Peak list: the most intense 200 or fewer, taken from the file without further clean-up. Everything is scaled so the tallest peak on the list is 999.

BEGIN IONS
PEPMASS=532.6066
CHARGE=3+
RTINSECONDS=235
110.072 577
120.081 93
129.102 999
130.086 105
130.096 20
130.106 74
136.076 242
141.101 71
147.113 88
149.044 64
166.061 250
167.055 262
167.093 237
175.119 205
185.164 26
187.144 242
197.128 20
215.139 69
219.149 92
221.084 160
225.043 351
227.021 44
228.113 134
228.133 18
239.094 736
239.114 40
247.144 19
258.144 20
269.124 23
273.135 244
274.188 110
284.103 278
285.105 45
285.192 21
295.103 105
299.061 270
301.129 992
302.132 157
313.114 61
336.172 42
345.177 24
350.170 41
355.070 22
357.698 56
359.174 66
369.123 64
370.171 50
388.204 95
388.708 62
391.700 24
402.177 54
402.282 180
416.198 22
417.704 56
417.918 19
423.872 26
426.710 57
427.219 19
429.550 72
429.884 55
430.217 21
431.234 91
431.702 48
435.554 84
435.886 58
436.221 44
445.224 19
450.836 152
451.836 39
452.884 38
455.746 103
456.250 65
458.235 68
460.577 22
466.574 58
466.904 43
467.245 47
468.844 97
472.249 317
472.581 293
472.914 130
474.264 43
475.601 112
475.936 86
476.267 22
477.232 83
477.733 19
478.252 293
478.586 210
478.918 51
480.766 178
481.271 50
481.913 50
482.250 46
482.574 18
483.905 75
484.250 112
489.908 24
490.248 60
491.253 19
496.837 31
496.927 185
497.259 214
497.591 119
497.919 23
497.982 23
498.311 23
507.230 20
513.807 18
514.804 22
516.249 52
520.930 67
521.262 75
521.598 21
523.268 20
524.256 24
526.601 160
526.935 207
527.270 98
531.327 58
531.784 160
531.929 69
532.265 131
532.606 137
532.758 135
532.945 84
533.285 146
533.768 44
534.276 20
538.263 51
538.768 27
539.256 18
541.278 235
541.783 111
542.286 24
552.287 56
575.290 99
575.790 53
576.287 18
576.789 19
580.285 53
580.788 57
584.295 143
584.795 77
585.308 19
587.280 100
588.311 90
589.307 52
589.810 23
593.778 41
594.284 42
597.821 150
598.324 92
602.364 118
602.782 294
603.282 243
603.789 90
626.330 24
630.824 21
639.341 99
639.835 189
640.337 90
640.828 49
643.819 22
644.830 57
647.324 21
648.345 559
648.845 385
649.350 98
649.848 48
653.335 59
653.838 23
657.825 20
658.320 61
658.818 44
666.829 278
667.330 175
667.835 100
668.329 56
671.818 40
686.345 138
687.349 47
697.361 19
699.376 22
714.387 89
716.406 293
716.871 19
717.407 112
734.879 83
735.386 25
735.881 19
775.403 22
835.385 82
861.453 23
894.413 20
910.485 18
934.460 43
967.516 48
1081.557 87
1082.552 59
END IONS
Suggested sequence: YHTINGH[Carbamidomethyl]NAEVRK (90%)
Chemical formula: C68H106N24O21
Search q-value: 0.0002
Precursor neutral mass: 1594.798 Da
Fragment matches:
110.072 → H immonium
129.102 → y1-H2O
130.086 → y1-NH3
130.106 → y1-H2O isotope
136.076 → Y immonium
147.113 → y1
273.135 → a2
301.129 → b2
302.132 → b2 isotope
402.177 → b3
402.282 → y3
431.702 → b7-H2O++
455.746 → y7++
456.250 → y7++ isotope
478.252 → y12+++
478.586 → y12+++ isotope
478.918 → y12+++ 2nd isotope
526.601 → precursor-H2O+++
526.935 → precursor-NH3+++
527.270 → precursor-NH3+++ isotope
532.606 → precursor+++
532.945 → precursor+++ isotope
541.278 → y9++
541.783 → y9++ isotope
542.286 → y9++ 2nd isotope
589.307 → y10-NH3++
589.810 → y10-NH3++ isotope
597.821 → y10++
598.324 → y10++ isotope
602.364 → y5
639.341 → y11-H2O++
639.835 → y11-NH3++
640.337 → y11-NH3++ isotope
648.345 → y11++
648.845 → y11++ isotope
649.350 → y11++ 2nd isotope
649.848 → y11++ 3rd isotope
699.376 → y6-NH3
716.406 → y6
716.871 → y12++
717.407 → y6 isotope
910.485 → y7
967.516 → y8
1081.557 → y9
1082.552 → y9 isotope

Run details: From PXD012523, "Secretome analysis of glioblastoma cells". The sample under study is from Homo sapiens. Sample details: strain: LN308 glioblastoma cell line; material: conditioned medium (secretome); medium: serum-free DMEM; extract: ethanol-precipitated proteins, tryptic digest. Peptides were generated by digestion with trypsin. The peptide ions were fragmented by HCD; the mass spectrometer was Q Exactive.